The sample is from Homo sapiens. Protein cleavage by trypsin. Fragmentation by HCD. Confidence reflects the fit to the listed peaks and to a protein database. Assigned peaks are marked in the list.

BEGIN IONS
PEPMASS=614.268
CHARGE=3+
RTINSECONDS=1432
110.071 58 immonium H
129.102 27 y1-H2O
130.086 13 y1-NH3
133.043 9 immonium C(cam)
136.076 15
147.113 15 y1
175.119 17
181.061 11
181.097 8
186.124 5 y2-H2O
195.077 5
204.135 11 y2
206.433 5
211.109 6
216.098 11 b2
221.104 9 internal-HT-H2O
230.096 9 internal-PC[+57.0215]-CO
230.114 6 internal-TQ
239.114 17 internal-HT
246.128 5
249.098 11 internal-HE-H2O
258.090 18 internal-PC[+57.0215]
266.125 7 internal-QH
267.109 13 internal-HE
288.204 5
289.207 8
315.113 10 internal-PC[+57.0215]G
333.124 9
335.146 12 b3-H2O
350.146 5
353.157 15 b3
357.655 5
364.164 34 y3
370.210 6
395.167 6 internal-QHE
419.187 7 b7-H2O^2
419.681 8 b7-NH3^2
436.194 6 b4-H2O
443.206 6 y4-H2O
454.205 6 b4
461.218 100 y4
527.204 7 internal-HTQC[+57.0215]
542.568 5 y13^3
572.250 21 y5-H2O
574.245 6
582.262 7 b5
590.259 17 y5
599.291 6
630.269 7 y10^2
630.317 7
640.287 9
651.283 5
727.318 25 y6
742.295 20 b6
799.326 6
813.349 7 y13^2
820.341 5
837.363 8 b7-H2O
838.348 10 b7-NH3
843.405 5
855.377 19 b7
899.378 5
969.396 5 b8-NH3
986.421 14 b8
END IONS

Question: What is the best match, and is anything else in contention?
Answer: SQHTQC[+57.0215]LMQHEPC[+57.0215]GK, 99%